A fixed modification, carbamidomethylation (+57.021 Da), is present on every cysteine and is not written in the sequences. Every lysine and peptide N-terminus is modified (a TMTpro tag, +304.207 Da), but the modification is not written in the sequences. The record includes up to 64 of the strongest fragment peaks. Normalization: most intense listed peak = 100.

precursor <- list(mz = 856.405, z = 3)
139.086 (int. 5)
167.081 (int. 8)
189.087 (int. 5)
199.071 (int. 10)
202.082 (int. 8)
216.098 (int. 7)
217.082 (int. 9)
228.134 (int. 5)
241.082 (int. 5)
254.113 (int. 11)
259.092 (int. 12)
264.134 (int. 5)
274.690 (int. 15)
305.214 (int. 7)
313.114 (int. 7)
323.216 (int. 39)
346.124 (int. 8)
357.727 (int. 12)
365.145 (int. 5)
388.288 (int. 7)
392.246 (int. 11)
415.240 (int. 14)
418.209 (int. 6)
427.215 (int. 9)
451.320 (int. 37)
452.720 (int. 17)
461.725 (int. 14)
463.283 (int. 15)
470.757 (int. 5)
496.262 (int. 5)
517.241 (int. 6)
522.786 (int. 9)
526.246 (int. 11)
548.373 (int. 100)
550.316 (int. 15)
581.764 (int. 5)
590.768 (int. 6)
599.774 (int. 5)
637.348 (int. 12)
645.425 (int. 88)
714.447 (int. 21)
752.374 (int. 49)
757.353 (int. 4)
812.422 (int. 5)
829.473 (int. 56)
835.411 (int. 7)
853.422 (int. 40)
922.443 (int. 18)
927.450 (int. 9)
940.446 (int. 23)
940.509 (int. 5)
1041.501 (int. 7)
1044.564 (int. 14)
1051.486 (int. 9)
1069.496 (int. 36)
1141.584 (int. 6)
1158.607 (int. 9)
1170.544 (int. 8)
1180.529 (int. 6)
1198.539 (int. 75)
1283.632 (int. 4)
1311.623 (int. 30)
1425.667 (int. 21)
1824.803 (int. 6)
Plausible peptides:
#1 SASSDTSEELNSQDS[Phospho]PPK, 0.99
Formula: C90[13C]14H170N23[15N]4O45P
Theoretical neutral mass: 2566.1933 Da
Matched intensity: 85%
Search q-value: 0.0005
Precursor neutral mass: 2566.193 Da
Peak labels: [(451.320, "y1"), (548.373, "y2"), (274.690, "y2++"), (645.425, "y3"), (323.216, "y3++"), (812.422, "y4"), (927.450, "y5"), (392.246, "b1"), (463.283, "b2"), (550.316, "b3"), (637.348, "b4"), (752.374, "b5"), (853.422, "b6"), (940.446, "b7"), (1069.496, "b8"), (1198.539, "b9"), (1311.623, "b10"), (1425.667, "b11"), (714.447, "y4-H3PO4"), (357.727, "y4-H3PO4++"), (829.473, "y5-H3PO4"), (415.240, "y5-H3PO4++"), (1044.564, "y7-H3PO4"), (522.786, "y7-H3PO4++"), (1158.607, "y8-H3PO4"), (835.411, "b6-H2O"), (922.443, "b7-H2O"), (1051.486, "b8-H2O"), (1180.529, "b9-H2O"), (1824.803, "b15-H3PO4"), (1041.501, "a8"), (1170.544, "a9"), (1283.632, "a10"), (189.087, "int. TS"), (199.071, "int. DT-H2O"), (202.082, "int. NS"), (216.098, "int. SQ"), (217.082, "int. DT"), (228.134, "int. LN"), (241.082, "int. EE-H2O"), (259.092, "int. EE"), (346.124, "int. SEE"), (305.214, "intact tag")]

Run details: Sample source (organism): Homo sapiens. Recorded for this sample: run type: fraction series; extract: Fe-NTA phosphopeptide enrichment; fraction: 19. The proteins were cleaved with trypsin. Instrument and fragmentation method: Orbitrap Ascend, HCD.